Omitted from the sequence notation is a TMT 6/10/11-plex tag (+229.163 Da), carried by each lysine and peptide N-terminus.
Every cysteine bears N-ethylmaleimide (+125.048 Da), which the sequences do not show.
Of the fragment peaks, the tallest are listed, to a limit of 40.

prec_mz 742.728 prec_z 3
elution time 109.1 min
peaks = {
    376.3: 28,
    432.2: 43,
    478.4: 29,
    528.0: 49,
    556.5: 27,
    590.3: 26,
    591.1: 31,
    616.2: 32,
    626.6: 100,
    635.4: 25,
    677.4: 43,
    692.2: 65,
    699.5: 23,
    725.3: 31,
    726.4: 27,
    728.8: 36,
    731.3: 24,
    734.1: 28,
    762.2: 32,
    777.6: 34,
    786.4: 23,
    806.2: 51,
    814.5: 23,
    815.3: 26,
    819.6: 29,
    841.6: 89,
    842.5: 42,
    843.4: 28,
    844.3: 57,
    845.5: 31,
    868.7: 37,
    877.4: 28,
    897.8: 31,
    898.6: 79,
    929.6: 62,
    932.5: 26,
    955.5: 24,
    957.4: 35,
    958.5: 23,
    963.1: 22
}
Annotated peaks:
  432.2 y3
  616.2 y5
  844.3 y6
  957.4 y7
  955.5 b7
  478.4 b7^2
  556.5 b9^2
  635.4 b11^2
  806.2 b13^2
  897.8 b15^2
  841.6 y15^2 or b14^2
  845.5 y6 13C
  958.5 y7 13C
Possible peptides: {"GEETPVIVGSALCALEQR": "90%"}
Modified residues: only the fixed ones
Chemical formula: C93[13C]4H161N24[15N]O32S
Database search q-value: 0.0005
Source protein: Elongation factor Tu, mitochondrial (Tufm, Q8BFR5)
Position in protein: 210-227
Protein's organism: Mus musculus
Residues whose order the peaks leave open: G1-I7, V8-G9, S10-A11, A14-L15, E16-R18

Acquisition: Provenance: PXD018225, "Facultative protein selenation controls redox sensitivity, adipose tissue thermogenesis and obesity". The sample is from Mus musculus. Protein digestion was performed with trypsin. Fragment spectra were generated by CID and measured on LTQ Orbitrap Velos. The fragment scans are low resolution (about ±0.5 m/z).